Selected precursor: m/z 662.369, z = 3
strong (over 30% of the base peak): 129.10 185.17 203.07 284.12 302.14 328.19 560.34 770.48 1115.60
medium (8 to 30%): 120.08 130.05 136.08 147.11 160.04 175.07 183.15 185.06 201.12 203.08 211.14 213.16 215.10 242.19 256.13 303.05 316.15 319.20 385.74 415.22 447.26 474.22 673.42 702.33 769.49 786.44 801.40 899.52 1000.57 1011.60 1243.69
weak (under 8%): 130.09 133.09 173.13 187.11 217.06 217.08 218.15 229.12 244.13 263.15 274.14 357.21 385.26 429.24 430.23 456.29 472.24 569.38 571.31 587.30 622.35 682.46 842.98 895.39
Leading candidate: DSVLVDIKDTEPLIQTAK, 0.99
Modifications: none
Monoisotopic mass: 1984.0728 Da
Protein match: T-complex protein 1 subunit epsilon (CCT5, P48643)
Position in protein: 153-170
Observed mass: 1984.085 Da
Residues whose order the peaks leave open: D1-S2, V5-I7
Ion assignments: 129.10: y1-18, 130.09: y1-17, 147.11: y1, 175.07: a2, 183.15: internal PL-28, 185.06: b2-18, 185.17: internal VL-28, 187.11: internal SV, 201.12: y2-17, 203.07: b2, 211.14: internal PL, 213.16: internal VL, 215.10: internal VD, 217.08: internal DT, 218.15: y2, 229.12: internal DI, 242.19: internal IK, 244.13: internal KD, 274.14: a3, 284.12: b3-18, 302.14: b3, 319.20: y3, 328.19: internal LVD, 357.21: internal DIK, 385.74: y7^2+, 415.22: b4, 429.24: y4-18, 430.23: y4-17, 447.26: y4, 472.24: internal DIKD, 474.22: internal KDTE, 560.34: y5, 622.35: y11^2+, 673.42: y6, 770.48: y7, 899.52: y8, 1000.57: y9, 1115.60: y10, 1243.69: y11

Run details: The sample was sourced from Homo sapiens. Sample conditions: material: organoid conditioned medium; treatment: forskolin; dose: 10 µM; time: 24 h secretion after 5 days differentiation; extract: 10 kDa filtrate, endogenous peptides. Proteolytic enzyme: trypsin. Precursors were fragmented using HCD; instrument: Q Exactive HF.